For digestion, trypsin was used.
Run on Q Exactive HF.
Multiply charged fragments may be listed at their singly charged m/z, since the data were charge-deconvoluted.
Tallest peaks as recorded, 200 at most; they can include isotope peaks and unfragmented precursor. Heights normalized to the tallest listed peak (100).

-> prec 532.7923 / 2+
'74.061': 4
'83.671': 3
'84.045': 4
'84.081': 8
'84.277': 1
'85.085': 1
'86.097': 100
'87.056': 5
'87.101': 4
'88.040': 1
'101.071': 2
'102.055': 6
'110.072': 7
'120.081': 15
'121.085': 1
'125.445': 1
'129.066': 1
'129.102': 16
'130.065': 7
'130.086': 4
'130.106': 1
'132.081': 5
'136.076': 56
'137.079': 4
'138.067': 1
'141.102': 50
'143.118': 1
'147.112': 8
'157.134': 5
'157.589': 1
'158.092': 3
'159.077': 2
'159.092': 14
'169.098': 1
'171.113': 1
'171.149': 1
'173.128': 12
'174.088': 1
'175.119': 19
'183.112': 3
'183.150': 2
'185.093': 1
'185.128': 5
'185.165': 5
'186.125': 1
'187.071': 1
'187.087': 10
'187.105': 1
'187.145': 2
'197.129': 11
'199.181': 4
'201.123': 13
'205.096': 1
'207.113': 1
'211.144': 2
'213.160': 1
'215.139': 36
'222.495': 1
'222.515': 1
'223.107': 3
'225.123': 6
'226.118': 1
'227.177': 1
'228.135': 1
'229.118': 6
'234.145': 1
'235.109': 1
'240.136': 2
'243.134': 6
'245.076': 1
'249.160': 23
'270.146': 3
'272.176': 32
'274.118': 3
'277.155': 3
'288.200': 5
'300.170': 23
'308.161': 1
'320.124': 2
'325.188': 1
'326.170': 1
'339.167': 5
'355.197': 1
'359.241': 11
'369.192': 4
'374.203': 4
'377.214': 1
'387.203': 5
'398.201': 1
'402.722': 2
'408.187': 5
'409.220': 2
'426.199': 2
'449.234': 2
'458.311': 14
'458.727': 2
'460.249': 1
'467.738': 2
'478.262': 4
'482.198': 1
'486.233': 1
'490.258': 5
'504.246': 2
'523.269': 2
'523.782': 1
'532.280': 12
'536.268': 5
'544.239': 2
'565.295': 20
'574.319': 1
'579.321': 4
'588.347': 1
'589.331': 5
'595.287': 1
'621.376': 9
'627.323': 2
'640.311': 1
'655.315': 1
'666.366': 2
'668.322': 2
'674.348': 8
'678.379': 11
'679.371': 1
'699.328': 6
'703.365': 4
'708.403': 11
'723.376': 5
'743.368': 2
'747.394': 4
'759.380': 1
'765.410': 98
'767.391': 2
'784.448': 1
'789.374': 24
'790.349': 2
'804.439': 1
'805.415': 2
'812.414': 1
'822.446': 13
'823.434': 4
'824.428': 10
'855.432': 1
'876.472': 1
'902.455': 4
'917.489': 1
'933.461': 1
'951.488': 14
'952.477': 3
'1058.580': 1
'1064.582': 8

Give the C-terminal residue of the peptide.
Arginine [R].

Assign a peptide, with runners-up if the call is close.
IWSLSTTTR [near certain]

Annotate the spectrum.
[(74.061, "imm T"), (86.097, "imm L/I"), (87.101, "imm L/I M+1"), (158.092, "y1-NH3+"), (159.092, "imm W"), (175.119, "y1+"), (272.176, "a2+"), (300.170, "b2+"), (369.192, "b3-H2O+"), (374.203, "y7-H2O++"), (377.214, "y3+"), (387.203, "b3+"), (460.249, "y4-H2O+"), (467.738, "y8-NH3++"), (478.262, "y4+"), (523.782, "prec-H2O++"), (565.295, "y5+"), (678.379, "y6+"), (747.394, "y7-H2O+"), (765.410, "y7+"), (951.488, "y8+")]

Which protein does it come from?
Mediator of RNA polymerase II transcription subunit 23 (MED23, F4I4P3), residues 606 to 614 (other genes whose proteins hold it: 3).